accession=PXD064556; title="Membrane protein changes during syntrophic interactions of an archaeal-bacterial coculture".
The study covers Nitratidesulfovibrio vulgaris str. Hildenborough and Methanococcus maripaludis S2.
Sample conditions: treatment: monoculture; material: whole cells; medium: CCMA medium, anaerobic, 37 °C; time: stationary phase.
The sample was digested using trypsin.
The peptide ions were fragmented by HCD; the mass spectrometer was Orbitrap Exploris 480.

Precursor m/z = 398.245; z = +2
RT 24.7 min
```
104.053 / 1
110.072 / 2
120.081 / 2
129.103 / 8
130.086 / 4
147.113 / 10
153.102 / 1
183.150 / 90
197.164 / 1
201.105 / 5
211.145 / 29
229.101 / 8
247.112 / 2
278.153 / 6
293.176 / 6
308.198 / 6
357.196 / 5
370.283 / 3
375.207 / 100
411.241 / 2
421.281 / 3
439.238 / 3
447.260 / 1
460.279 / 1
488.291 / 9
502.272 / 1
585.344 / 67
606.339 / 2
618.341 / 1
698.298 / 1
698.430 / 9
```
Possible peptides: {"PLPLPMK": "99%"}
Modified residues: none
Molecular formula: C38H66N8O8S
Explained intensity: 95%
Backbone bonds with an ion: 6 of 6
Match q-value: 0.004
Observed mass: 794.475 Da
Order not shown by the fragments: none
Labelled peaks:
| m/z | ion |
|---|---|
| 147.113 | y1 |
| 278.153 | y2 |
| 375.207 | y3 |
| 488.291 | y4 |
| 585.344 | y5 |
| 293.176 | y5++ |
| 698.430 | y6 |
| 211.145 | b2 |
| 308.198 | b3 |
| 421.281 | b4 |
| 129.103 | y1-H2O |
| 130.086 | y1-NH3 |
| 357.196 | y3-H2O |
| 183.150 | a2 |
| 201.105 | int(PM-CO) |
| 229.101 | int(PM) |
| 439.238 | int(PLPM) |
| 104.053 | imm(M) |